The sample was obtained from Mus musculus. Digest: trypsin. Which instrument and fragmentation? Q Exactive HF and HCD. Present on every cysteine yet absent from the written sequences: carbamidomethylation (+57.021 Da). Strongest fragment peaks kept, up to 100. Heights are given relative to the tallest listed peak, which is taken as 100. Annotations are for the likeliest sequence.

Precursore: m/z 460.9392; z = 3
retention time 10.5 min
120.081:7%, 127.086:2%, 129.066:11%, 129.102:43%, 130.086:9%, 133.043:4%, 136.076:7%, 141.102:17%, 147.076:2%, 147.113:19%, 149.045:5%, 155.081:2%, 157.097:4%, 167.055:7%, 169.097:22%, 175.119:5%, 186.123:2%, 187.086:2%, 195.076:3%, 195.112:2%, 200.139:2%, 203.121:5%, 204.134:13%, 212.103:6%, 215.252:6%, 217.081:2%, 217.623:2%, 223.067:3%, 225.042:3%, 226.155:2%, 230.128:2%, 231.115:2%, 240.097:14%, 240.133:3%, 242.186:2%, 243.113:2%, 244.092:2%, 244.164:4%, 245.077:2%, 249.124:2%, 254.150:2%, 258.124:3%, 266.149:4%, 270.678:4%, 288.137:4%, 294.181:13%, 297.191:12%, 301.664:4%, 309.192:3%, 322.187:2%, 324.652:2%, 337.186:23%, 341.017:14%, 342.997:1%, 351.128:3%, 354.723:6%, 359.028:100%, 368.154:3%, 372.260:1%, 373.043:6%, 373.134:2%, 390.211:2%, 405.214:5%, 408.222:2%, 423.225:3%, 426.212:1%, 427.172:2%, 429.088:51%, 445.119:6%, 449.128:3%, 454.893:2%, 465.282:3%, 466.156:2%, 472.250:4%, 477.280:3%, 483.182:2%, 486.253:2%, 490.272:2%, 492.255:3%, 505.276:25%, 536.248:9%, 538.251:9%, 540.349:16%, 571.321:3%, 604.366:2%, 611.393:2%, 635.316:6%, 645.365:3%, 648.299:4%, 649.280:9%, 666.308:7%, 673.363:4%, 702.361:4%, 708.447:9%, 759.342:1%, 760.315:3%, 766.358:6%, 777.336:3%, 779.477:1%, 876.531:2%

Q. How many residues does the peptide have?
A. The peptide has 15 residues.

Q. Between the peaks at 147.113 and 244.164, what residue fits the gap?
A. A gap of 97.051 fits proline (P), residue mass 97.053.

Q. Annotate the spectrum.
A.
147.113: y1 +K
244.164: y2 +P
372.260: y3 +K
540.349: y5 +PA
270.678: y5^2+
354.723: y7^2+ +PA
779.477: y8 +A
876.531: y9 +P
169.097: b2 +PA
266.149: b3 +P
337.186: b4 +A
505.276: b6 +PA
673.363: b8 +PA
129.102: y1-H2O
130.086: y1-NH3
226.155: y2-H2O
141.102: a2
309.192: a4
477.280: a6
240.133: int(APA)
297.191: int(PAK)
465.282: int(PAPAK)

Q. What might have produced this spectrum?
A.
  PAPAPAPAPAPAKPK (very strong)

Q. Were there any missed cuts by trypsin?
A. Missed cleavages: none.